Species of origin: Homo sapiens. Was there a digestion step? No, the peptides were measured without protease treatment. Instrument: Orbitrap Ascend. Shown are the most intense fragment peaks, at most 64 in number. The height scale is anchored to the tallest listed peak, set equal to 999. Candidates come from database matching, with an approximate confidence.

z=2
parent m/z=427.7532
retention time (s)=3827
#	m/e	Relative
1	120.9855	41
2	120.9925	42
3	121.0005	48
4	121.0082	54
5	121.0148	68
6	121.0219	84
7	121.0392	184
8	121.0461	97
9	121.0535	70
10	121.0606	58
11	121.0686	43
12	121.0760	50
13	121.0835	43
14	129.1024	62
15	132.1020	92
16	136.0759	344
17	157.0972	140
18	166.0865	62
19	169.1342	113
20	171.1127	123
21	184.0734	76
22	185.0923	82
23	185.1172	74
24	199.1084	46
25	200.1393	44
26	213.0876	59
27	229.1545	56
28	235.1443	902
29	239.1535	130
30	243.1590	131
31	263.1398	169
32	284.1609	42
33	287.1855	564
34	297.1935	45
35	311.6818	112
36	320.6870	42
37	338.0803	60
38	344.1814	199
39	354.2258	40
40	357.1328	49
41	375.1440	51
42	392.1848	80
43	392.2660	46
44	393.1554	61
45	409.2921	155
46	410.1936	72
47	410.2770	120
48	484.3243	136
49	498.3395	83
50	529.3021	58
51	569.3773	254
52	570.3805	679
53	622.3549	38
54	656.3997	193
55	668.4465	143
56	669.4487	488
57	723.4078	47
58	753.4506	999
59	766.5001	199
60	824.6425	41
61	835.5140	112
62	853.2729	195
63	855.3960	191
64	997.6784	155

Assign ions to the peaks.
132.1020: y1, 171.1127: a2, 199.1084: b2, 344.1814: y3, 656.3997: y6, 723.4078: b7, 753.4506: y7

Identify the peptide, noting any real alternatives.
TPAKLPDL
Probability correct: 85%
Other candidates: none

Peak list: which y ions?
y1, y3, y6 and y7.